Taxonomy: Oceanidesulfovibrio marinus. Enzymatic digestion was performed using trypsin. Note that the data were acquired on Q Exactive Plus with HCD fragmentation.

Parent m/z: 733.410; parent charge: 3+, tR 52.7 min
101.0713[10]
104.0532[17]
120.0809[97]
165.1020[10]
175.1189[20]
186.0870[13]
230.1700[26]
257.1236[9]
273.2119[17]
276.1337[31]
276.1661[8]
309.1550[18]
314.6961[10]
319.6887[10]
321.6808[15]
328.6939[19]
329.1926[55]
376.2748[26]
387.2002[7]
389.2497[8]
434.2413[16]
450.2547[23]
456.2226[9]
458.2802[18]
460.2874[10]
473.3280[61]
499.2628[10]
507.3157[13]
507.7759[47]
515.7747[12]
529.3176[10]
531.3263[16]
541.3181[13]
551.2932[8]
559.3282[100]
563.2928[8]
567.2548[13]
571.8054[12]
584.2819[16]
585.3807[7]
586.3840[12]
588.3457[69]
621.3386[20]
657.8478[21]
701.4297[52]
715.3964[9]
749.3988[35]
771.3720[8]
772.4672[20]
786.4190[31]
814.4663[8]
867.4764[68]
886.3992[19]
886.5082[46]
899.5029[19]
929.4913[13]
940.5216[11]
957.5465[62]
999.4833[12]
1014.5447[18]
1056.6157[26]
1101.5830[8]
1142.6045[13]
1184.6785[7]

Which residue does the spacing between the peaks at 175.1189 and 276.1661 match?
The separation is 101.0472, consistent with threonine (T) at residue mass 101.0477.

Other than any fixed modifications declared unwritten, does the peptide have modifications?
Yes. On the peptide: a TMT 6/10/11-plex tag on the N-terminus.

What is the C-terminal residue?
Arginine [R].

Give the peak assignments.
101.0713: Q immonium
120.0809: F immonium
175.1189: y1
186.0870: int AN
230.1700: whole tag
257.1236: int ANA
276.1337: int FQ
276.1661: y2
309.1550: int PPN
389.2497: y3
456.2226: int PPNF
458.2802: b2
460.2874: y4
531.3263: y5
541.3181: b3-H2O
559.3282: b3
584.2819: int PPNFQ
588.3457: y6
701.4297: y7
772.4672: y8
867.4764: b6
886.5082: y9
940.5216: y10-NH3
957.5465: y10
1014.5447: b7
1056.6157: y11
1142.6045: b8
1184.6785: y12

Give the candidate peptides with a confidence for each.
[TMT6plex]-VETPPNFQVANAIGAALTR [99%]

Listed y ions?
y1, y2, y3, y4, y5, y6, y7, y8, y9, y10, y11 and y12.

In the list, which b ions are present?
b2, b3, b6, b7 and b8.

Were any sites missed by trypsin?
No missed cleavages.